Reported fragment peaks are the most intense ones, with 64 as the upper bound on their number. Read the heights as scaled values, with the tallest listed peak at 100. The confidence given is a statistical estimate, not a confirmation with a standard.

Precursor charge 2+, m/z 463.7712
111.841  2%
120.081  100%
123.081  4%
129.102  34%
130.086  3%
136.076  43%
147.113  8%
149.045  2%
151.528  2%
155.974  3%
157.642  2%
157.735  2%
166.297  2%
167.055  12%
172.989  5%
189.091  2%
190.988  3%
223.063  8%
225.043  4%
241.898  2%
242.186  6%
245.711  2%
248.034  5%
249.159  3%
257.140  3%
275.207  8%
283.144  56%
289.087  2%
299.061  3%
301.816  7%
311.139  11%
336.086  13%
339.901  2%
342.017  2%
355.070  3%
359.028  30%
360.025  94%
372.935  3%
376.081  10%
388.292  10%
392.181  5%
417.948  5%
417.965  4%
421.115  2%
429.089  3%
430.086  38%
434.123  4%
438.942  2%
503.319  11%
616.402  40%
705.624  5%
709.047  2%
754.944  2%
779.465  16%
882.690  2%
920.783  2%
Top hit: FYLDLKK
Conf.: very high, 99%
Modifications: none
Elemental formula: C46H71N9O11
Monoisotopic mass: 925.5273 Da
Precursor error: +0.6 ppm
Share of listed intensity explained: 53%
Backbone bonds with an ion: 6 of 6
Protein: Soluble hydrogenase 42 kD subunit (sll1559, P74281)
Protein's organism: Synechocystis sp.
Neutral mass: 925.528 Da
Ions assigned: F immonium (120.08), y1-H2O+ (129.10), y1-NH3+ (130.09), Y immonium (136.08), y1+ (147.11), internal-LK (242.19), y2+ (275.21), a2+ (283.14), b2+ (311.14), y3+ (388.29), internal-YLD (392.18), y4+ (503.32), y5+ (616.40), y6+ (779.47)

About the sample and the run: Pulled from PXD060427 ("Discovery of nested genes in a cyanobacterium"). The sample material stems from Synechocystis sp. PCC 6803. The study combined ribosome profiling and deep proteomics to identify nested genes in the cyanobacterium Synechocystis sp. PCC 6803. FLAG-tagged proteins, including nested-gene products and their host-gene products, with sfGFP-FLAG as control, were expressed from a rhamnose-inducible plasmid and subjected to anti-FLAG co-immunoprecipitation in triplicate. Recorded for this sample: strain: PCC 6803 wild type; material: cells; genotype: wild type carrying rhamnose-inducible FLAG-tagged protein plasmid; medium: CD medium, high-density cultivation; time: 24 h after rhamnose induction; extract: anti-FLAG co-immunoprecipitation eluate. Proteolysis was carried out with trypsin. These spectra were measured on Q Exactive HF. Fragment peaks have been charge-reduced to 1+ wherever their charge could be determined.